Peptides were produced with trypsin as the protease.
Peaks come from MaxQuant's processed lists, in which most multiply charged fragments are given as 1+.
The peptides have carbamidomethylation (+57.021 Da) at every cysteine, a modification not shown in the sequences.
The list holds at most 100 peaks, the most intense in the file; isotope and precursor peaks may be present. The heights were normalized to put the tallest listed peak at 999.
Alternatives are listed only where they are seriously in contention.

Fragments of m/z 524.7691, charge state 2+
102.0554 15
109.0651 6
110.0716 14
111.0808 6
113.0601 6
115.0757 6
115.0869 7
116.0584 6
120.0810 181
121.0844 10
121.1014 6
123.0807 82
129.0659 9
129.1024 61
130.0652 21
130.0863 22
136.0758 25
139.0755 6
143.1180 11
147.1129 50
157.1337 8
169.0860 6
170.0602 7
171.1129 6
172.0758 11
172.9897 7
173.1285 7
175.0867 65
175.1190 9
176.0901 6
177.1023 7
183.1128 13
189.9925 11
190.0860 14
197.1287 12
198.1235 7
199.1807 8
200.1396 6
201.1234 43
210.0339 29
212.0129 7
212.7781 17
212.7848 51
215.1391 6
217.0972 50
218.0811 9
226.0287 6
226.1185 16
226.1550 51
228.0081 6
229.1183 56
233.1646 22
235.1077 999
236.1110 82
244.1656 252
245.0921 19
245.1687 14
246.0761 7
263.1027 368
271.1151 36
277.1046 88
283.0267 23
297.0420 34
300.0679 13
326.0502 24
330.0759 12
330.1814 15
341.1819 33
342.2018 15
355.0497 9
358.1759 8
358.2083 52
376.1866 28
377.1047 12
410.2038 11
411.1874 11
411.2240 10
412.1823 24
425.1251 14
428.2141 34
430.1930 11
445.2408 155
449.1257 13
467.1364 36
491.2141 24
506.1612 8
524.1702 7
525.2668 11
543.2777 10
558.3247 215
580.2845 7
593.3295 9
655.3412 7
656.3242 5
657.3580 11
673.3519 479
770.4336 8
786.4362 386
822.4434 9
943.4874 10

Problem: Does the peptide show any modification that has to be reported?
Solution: The answer is no.

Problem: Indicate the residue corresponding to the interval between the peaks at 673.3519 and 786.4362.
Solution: Spacing 113.0843 -> leucine or isoleucine (L/I), residue mass 113.0841.

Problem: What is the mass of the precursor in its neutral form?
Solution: The expression (m/z − 1.00728) × 2 evaluates to 1047.524 Da.

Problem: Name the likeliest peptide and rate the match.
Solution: DFLDISNPK [0.99]

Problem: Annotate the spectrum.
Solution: F immonium (120.0810); F immonium 13C (121.0844); y1-H2O (129.1024); y1-NH3 (130.0863); y1 (147.1129); internal IS-CO (173.1285); internal IS-H2O (183.1128); internal IS (201.1234); y2-H2O (226.1550); internal LD (229.1183); a2 (235.1077); a2 13C (236.1110); y2 (244.1656); b2-H2O (245.0921); y2 13C (245.1687); b2 (263.1027); y3-NH3 (341.1819); internal LDI (342.2018); b3-H2O (358.1759); y3 (358.2083); b3 (376.1866); y4-NH3 (428.2141); internal DISN (430.1930); y4 (445.2408); b4 (491.2141); y5 (558.3247); y6-H2O (655.3412); y6-NH3 (656.3242); y6 (673.3519); y7 (786.4362)